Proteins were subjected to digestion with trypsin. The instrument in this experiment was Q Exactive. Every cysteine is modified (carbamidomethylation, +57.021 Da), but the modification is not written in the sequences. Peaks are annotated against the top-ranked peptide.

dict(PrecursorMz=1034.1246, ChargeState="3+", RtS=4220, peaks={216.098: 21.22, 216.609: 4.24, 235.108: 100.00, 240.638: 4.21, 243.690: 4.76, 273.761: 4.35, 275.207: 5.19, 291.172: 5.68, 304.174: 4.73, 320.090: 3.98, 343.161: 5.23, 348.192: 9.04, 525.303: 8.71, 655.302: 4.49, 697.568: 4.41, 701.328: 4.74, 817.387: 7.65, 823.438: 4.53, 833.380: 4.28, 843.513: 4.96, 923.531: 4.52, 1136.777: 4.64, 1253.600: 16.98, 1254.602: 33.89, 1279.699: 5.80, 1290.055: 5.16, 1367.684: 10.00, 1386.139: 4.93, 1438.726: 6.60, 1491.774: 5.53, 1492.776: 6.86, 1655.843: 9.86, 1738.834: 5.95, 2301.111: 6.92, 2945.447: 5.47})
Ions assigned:
mz,ion
275.207,y2 +KK
525.303,y4 +SY
923.531,y7 +RLE
1279.699,y10 +LNE
1491.774,y12 +PD
1290.055,y21++
235.108,b2 +SF
348.192,b3 +I
343.161,DLN internal
1492.776,y12 M+1
ID: SFISSGDYDDEDDYPDLNERLESYKK, probability 0.90
Calculated monoisotopic mass: 3099.3469 Da | Precursor mass error: +1.6 ppm | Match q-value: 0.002 | Observed mass: 3099.352 Da